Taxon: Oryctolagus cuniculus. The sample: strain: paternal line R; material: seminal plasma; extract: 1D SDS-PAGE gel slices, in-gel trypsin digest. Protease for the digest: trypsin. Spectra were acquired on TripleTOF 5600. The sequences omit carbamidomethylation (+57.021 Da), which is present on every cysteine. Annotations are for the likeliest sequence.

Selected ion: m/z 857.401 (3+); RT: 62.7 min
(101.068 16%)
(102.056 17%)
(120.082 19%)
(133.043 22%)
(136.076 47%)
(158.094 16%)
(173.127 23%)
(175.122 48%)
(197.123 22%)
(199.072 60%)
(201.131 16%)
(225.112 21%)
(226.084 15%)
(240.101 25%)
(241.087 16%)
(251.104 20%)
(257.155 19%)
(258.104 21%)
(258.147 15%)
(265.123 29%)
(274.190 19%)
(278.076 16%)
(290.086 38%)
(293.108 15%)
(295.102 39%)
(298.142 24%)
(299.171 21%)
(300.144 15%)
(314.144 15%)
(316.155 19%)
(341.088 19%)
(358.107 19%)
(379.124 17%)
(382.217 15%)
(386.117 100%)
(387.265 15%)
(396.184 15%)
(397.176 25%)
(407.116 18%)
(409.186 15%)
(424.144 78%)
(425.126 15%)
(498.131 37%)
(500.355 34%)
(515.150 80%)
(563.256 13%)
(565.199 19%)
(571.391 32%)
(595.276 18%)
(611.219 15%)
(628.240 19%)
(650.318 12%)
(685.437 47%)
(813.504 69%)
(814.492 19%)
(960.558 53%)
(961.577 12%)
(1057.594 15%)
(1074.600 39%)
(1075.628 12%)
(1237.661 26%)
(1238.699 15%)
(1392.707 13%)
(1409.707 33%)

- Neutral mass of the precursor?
  (m/z − 1.00728) × 3 = 2569.181 Da.

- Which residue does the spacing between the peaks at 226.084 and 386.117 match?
  The step is 160.033; cysteine (C) with carbamidomethylation has residue mass 160.031 and matches it.

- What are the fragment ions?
  b3: 386.117
b4: 515.150
y7: 813.504
y8: 960.558
Y immonium: 136.076
y6: 685.437
y9: 1074.600
b4-NH3: 498.131
y4: 500.355
y12: 1409.707
y5: 571.391
y10: 1237.661
C(cam) immonium: 133.043
internal QLG: 299.171
b5: 628.240
F immonium: 120.082
y2: 274.190
E immonium: 102.056
y1-NH3: 158.094
internal QNA: 314.144
b2: 226.084
y3: 387.265
b5-NH3: 611.219
y9-NH3: 1057.594
y12-NH3: 1392.707

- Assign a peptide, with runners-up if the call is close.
  (pyro)-QNCELYEQLGDYNFQNALLVR (confidence 0.99)

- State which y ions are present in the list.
  y2, y3, y4, y5, y6, y7, y8, y9, y10 and y12.